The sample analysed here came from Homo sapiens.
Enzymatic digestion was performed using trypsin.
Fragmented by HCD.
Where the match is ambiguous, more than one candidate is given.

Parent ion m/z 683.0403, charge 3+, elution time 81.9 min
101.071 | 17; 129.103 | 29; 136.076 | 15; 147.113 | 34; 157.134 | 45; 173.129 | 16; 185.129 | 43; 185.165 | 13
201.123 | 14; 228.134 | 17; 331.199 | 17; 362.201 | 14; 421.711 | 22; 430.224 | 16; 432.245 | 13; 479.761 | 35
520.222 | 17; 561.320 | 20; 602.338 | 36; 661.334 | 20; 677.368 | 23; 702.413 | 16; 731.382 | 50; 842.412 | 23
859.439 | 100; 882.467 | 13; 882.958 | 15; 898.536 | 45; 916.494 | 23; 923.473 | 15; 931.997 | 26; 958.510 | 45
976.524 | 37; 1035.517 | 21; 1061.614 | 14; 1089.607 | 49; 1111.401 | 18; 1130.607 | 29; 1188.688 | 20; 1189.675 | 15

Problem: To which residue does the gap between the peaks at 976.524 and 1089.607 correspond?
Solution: The gap is 113.083, which matches leucine or isoleucine (L/I), residue mass 113.084.

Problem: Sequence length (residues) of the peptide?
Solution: Residues: 18.

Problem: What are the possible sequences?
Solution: ALVQRTGYSLVQENGQRK 99%

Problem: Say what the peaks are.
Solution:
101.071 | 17 imm. Q; 129.103 | 29 y1-H2O; 136.076 | 15 imm. Y; 147.113 | 34 y1; 157.134 | 45 a2; 173.129 | 16 internal SL-CO; 185.129 | 43 b2; 185.165 | 13 none
201.123 | 14 internal SL; 228.134 | 17 internal VQ; 331.199 | 17 none; 362.201 | 14 none; 421.711 | 22 y7-NH3++; 430.224 | 16 y7++; 432.245 | 13 none; 479.761 | 35 y8++
520.222 | 17 none; 561.320 | 20 none; 602.338 | 36 y5; 661.334 | 20 none; 677.368 | 23 parent-NH3+++; 702.413 | 16 none; 731.382 | 50 y6; 842.412 | 23 y7-NH3
859.439 | 100 y7; 882.467 | 13 y15++; 882.958 | 15 none; 898.536 | 45 none; 916.494 | 23 none; 923.473 | 15 none; 931.997 | 26 y16++; 958.510 | 45 y8
976.524 | 37 b9; 1035.517 | 21 none; 1061.614 | 14 a10; 1089.607 | 49 b10; 1111.401 | 18 none; 1130.607 | 29 none; 1188.688 | 20 none; 1189.675 | 15 none

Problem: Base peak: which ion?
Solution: The annotation at m/z 859.439 is y7, which stands for the last 7 residues (QENGQRK), charge 1+.

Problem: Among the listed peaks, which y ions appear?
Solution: y1, y5, y6, y7, y8, y15 and y16.

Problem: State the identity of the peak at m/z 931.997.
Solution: The annotation at m/z 931.997 is y16++, which stands for the last 16 residues (VQRTGYSLVQENGQRK), charge 2+.